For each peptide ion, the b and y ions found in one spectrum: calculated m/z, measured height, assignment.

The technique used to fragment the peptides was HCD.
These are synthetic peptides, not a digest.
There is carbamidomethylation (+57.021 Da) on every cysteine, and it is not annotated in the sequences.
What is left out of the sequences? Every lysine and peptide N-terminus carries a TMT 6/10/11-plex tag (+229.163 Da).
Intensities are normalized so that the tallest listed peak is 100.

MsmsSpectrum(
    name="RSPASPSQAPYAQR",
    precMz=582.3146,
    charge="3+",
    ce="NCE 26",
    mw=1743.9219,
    masses=np.array([175.12, 193.64, 237.16, 303.18, 317.67, 321.20, 353.19, 364.72, 374.21, 413.24, 456.76, 473.30, 509.26, 520.79, 537.28, 552.78, 556.31, 604.83, 634.33, 636.82, 641.39, 686.36, 705.37, 721.88, 728.43, 785.91, 833.43, 912.51, 920.46, 1017.51, 1040.57, 1104.54, 1111.61, 1272.63]),
    heights=np.array([20, 3, 10, 2, 29, 6, 8, 26, 3, 4, 20, 2, 21, 57, 7, 4, 100, 6, 81, 3, 4, 23, 30, 19, 13, 24, 11, 4, 11, 12, 4, 3, 6, 3]),
    label=["y1", "b1(2+)", "b2(2+)", "y2", "y5(2+)", "b4(2+)", "y6(2+)", "b5(2+)", "y3", "b6(2+)", "b7(2+)", "b2", "y9(2+)", "b8(2+)", "y4", "y10(2+)", "b9(2+)", "b10(2+)", "y5", "y12(2+)", "b4", "b11(2+)", "y6", "b12(2+)", "b5", "b13(2+)", "y7", "b7", "y8", "y9", "b8", "y10", "b9", "y12"]
)

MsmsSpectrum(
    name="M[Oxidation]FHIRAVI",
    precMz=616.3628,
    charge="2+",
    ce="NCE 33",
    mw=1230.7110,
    masses=np.array([132.10, 231.17, 377.21, 387.71, 428.26, 458.31, 465.76, 501.28, 524.27, 550.82, 661.33, 708.45, 774.42, 855.52]),
    heights=np.array([11, 8, 28, 7, 7, 23, 63, 46, 8, 100, 21, 27, 9, 54]),
    label=["y1", "y2", "b1", "b4(2+)", "y7(2+)", "y4", "b5(2+)", "b6(2+)", "b2", "b7(2+)", "b3", "y6", "b4", "y7"]
)

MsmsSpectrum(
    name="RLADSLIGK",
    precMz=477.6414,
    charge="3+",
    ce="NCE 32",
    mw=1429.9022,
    masses=np.array([193.64, 273.69, 285.70, 343.21, 376.28, 386.73, 433.30, 443.27, 499.81, 546.38, 659.47, 685.42, 746.50, 772.45, 885.54]),
    heights=np.array([3, 5, 2, 100, 11, 20, 94, 25, 11, 35, 4, 6, 26, 4, 8]),
    label=["b1(2+)", "y3(2+)", "b3(2+)", "b4(2+)", "y1", "b5(2+)", "y2", "b6(2+)", "b7(2+)", "y3", "y4", "b4", "y5", "b5", "b6"]
)

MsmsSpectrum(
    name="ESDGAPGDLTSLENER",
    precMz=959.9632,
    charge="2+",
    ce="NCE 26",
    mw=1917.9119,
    masses=np.array([175.12, 304.16, 359.21, 418.20, 446.24, 547.25, 561.27, 618.29, 660.33, 689.33, 747.36, 786.38, 848.41, 958.43, 961.49, 1071.52, 1076.52, 1133.54, 1172.56, 1230.60, 1301.63, 1358.65, 1372.68, 1473.68, 1501.72, 1560.71, 1615.76, 1744.81]),
    heights=np.array([20, 3, 23, 16, 8, 4, 100, 10, 3, 60, 4, 2, 5, 40, 43, 4, 2, 2, 4, 31, 3, 42, 2, 3, 5, 7, 1, 4]),
    label=["y1", "y2", "b1", "y3", "b2", "y4", "b3", "b4", "y5", "b5", "y6", "b6", "y7", "b8", "y8", "b9", "y9", "y10", "b10", "y11", "y12", "y13", "b12", "y14", "b13", "y15", "b14", "b15"]
)

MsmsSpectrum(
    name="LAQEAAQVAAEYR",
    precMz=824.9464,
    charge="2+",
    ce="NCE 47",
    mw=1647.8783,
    masses=np.array([175.12, 338.18, 343.25, 414.29, 467.22, 538.26, 542.35, 609.30, 671.39, 708.37, 742.43, 813.47, 836.43, 907.46, 941.53, 978.50, 1040.59, 1107.54, 1111.63, 1235.60, 1306.64]),
    heights=np.array([86, 100, 92, 64, 5, 9, 54, 12, 85, 5, 53, 33, 4, 4, 26, 8, 2, 2, 2, 3, 3]),
    label=["y1", "y2", "b1", "b2", "y3", "y4", "b3", "y5", "b4", "y6", "b5", "b6", "y7", "y8", "b7", "y9", "b8", "y10", "b9", "y11", "y12"]
)